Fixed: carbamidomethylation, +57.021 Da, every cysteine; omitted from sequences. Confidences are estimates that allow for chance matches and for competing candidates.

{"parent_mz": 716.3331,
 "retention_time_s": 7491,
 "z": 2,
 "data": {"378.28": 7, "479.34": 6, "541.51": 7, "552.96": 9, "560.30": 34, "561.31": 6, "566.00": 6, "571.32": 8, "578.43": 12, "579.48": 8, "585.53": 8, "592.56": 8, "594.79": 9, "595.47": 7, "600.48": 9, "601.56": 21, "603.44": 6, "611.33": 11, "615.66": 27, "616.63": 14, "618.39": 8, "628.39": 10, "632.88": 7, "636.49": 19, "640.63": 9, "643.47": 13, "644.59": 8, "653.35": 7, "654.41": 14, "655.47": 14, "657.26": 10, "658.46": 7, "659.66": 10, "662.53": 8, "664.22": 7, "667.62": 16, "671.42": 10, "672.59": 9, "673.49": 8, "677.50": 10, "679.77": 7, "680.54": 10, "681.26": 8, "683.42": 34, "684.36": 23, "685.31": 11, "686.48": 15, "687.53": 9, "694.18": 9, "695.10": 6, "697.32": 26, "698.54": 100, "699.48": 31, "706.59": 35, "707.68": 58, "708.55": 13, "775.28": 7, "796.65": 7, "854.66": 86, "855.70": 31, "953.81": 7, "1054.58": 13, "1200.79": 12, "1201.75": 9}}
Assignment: MVM(ox)TVFACLMGR, probability 0.85 or M(ox)VMTVFACLMGR, probability 0.15
Formula: C60H102N16O16S4
Calculated monoisotopic mass: 1430.6543 Da
Precursor mass error: -1.8 ppm
Share of listed intensity explained: 27%
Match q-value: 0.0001
From protein: Plastin-3 (PLS3, P13797)
Position in protein: 614-625
Species: Homo sapiens
Precursor neutral mass: 1430.652 Da
Peak annotations under the best match: 854.66 = y7 | 560.30 = b5-H2O | 855.70 = y7+i | 601.56 = y10^2 | 636.49 = y5 | 1054.58 = y9 | 578.43 = b5 | 1200.79 = b10 | 618.39 = y5-H2O | 953.81 = y8 | 378.28 = b3 | 796.65 = b7 | 479.34 = b4 | 561.31 = b5-H2O+i

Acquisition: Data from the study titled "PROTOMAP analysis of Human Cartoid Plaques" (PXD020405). The analysed material came from Homo sapiens. Protein digestion was performed with trypsin. The spectra were recorded with CID fragmentation. Expect fragment mass errors of up to 0.5 m/z.